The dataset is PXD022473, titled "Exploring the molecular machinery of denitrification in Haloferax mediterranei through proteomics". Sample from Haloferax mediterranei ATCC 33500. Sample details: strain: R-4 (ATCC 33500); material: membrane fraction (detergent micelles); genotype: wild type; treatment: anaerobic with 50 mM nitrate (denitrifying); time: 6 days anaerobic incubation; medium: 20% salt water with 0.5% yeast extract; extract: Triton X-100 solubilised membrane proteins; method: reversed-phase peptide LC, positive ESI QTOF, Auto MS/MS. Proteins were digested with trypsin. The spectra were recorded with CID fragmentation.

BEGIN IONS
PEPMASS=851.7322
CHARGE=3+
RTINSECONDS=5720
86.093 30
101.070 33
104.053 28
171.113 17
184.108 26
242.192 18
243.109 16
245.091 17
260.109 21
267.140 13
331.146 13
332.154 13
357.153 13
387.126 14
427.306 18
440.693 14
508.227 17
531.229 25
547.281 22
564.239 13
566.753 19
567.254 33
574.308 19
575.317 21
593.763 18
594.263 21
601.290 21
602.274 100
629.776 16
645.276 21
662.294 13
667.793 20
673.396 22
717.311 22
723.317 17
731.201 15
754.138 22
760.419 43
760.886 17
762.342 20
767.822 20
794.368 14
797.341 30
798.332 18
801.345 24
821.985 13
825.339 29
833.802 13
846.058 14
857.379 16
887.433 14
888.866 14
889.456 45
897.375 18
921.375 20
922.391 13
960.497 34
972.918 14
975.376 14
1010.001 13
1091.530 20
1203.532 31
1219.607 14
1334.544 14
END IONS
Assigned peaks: immonium L/I (86.093), a1 (101.070), immonium M (104.053), internal VA (171.113), b2 (243.109), b8-H2O++ (440.693), b9++ (531.229), b10++ (566.753), b11-NH3++ (593.763), b11-NH3++ M+1 (594.263), y11-H2O++ (601.290), b11++ (602.274), internal PYAAMQ (662.294), b12++ (667.793), y6 (673.396), b13-NH3++ (723.317), y7 (760.419), b14++ (797.341), b7 (801.345), prec-NH3+++ (846.058), b16-NH3++ (888.866), y8 (889.456), b16++ (897.375), y9 (960.497), y10 (1091.530), b11 (1203.532), y11 (1219.607)
Proposed peptide: QNRDEASPYAAMQMAESVADQIK, confident
Precursor mass error: +4.4 ppm
Matched intensity: 52%
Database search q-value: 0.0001
From protein: Small ribosomal subunit protein uS11 (rps11P, I3R8A7)
Residues: 46-68
Measured neutral mass: 2552.175 Da
Stretches of unproven order: Q1-N2, R3-S7, P8-Y9, V18-K23